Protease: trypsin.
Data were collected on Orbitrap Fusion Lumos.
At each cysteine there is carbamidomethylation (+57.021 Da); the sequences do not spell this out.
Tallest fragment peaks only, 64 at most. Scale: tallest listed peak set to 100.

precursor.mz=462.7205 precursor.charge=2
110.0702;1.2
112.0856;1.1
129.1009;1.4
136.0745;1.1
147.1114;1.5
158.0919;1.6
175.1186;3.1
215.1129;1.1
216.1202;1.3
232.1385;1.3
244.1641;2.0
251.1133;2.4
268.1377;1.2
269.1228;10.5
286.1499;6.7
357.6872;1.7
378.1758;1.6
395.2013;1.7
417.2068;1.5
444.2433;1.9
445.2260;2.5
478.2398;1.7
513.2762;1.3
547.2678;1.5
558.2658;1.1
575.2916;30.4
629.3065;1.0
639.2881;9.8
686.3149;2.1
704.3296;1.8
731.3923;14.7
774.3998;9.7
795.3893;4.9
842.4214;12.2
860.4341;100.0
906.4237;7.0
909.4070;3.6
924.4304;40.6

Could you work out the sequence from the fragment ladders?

Precursor m/z = 462.7205, charge = 2+, neutral mass = 923.426 Da.

y series, read from the C-terminus, beginning at water plus a proton (19.018):
y1 175.1186: +156.1008 = R
y2 232.1385: +57.0199 = G
y3 395.2013: +163.0628 = Y
y5 639.2881: +244.0868 = a gap that could be D + E, or M(+15.99) + P
y6 795.3893: +156.1012 = R
Last y ion to MH+: 129.04 = E

Partial sequence: ER<gap 244.0868>YGR.

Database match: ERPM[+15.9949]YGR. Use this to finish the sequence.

244.0868 Da is PM[+15.9949], whose residues add up to 244.088.
Its calculated mass is 923.428 Da, and the precursor gives 923.426.

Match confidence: confident, 99%
Matched peaks:
924.4304 precursor
575.2916 y5-CH4SO
731.3923 y6-CH4SO
269.1228 b2-NH3
639.2881 y5
286.1499 b2
795.3893 y6
175.1186 y1
395.2013 y3
478.2398 y4-CH4SO
158.0919 y1-NH3
378.1758 y3-NH3
232.1385 y2
268.1377 b2-H2O
136.0745 imm. Y
215.1129 y2-NH3
112.0856 imm. R-NH3